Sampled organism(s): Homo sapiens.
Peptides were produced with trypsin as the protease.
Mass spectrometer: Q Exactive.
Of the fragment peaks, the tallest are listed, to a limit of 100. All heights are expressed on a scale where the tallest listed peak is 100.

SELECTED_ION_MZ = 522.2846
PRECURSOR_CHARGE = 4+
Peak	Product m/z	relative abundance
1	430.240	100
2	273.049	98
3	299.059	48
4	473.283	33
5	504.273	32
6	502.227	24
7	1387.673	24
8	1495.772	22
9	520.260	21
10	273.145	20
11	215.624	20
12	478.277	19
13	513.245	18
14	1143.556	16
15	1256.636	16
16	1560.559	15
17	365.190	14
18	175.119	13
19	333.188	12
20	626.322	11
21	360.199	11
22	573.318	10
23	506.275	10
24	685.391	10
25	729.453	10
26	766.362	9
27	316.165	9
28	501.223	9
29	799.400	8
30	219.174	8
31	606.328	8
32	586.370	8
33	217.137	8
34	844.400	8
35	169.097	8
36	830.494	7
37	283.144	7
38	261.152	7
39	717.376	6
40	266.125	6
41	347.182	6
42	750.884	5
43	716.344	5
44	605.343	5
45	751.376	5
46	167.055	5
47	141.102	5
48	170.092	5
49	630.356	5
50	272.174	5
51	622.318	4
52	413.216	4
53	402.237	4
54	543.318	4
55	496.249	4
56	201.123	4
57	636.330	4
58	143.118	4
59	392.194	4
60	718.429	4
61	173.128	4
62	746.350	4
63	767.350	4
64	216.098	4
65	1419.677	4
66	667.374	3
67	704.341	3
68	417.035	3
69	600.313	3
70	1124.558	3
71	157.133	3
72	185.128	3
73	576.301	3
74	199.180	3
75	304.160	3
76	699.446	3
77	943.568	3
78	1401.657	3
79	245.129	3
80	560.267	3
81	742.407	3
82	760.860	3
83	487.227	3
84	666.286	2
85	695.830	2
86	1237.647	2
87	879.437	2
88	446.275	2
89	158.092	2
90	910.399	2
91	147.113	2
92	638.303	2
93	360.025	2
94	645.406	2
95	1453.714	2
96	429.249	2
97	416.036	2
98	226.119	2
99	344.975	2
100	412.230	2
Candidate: HQVIIGDENHLMLIINAR (near certain)
Chemical formula: C91H152N28O26S | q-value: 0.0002 | Measured neutral mass: 2085.109 Da | Order not fixed by the main ion series: H1-Q2, G6-H10, N16-A17
What each peak is: 158.092 (y1-NH3) | 175.119 (y1) | 266.125 (b2) | 347.182 (b3-H2O) | 360.199 (y3) | 365.190 (b3) | 473.283 (y4) | 478.277 (b4) | 586.370 (y5) | 699.446 (y6) | 750.884 (b13++) | 830.494 (y7) | 943.568 (y8) | 1143.556 (b10) | 1256.636 (b11) | 1387.673 (b12) | 1495.772 (y13)